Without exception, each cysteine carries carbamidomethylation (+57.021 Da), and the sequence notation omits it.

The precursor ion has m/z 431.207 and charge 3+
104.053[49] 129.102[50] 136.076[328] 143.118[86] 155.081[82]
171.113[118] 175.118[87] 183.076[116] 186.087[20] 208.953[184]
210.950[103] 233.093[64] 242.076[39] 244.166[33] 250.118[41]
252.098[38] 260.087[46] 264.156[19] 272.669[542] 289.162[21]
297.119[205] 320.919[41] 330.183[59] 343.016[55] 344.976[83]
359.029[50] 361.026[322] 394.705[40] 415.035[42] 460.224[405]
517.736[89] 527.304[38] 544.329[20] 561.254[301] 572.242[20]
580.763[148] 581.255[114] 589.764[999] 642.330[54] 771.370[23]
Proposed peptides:
* LGSDMEDVRNR (confident)
Formula: C50H86N18O20S
Share of listed intensity explained: 64%
Bonds covered: 9 of 10
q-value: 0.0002
From protein: Apolipoprotein E (NOP53, A0ABI7Y5R7)
Neutral mass: 1290.599 Da
Residues the ladder does not order: V8-R9
Peak annotations: immonium M 104.053; a2 143.118; b2 171.113; y1 175.118; internal-GSD-H2O 242.076; internal-GSD 260.087; y4-NH3++ 264.156; y4++ 272.669; y2 289.162; y5++ 330.183; y6++ 394.705; y7++ 460.224; y8++ 517.736; y4-NH3 527.304; y4 544.329; y9++ 561.254; y10-H2O++ 580.763; y10-NH3++ 581.255; y10++ 589.764; y5-NH3 642.330; y6-NH3 771.370

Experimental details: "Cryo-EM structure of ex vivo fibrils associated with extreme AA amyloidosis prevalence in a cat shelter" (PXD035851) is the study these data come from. The sample was obtained from Felis catus. Sample details: strain: domestic short hair; material: kidney; health: AA amyloidosis with renal failure; setting: animal shelter. Enzyme: trypsin. Acquired on Q Exactive with HCD.